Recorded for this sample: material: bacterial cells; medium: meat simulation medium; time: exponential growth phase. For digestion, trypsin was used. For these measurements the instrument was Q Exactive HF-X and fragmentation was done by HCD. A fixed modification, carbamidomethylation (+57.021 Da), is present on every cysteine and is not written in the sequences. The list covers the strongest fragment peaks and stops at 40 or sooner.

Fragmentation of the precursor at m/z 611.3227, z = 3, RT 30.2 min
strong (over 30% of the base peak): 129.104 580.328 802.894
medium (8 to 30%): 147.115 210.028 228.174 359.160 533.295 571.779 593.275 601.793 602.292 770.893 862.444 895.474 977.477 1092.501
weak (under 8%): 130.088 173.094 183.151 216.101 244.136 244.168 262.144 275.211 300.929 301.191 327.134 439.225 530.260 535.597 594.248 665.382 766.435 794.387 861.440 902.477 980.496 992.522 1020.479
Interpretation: KVPNDSQANM(+15.99)DDILKK
Estimated probability: 90%
Mods: oxidation on M10 | Chemical formula: C76H130N22O28S | Theoretical neutral mass: 1830.9146 Da | Explained intensity: 42% | Order not fixed by the main ion series: K1-V2, P3-A8, N9-L14
Peak labels:
mz,ion
129.104,y1-H2O
130.088,y1-NH3
147.115,y1
228.174,b2
275.211,y2
535.597,y14 3+
770.893,y14-CH4SO 2+
794.387,y14-NH3 2+
802.894,y14 2+
992.522,y8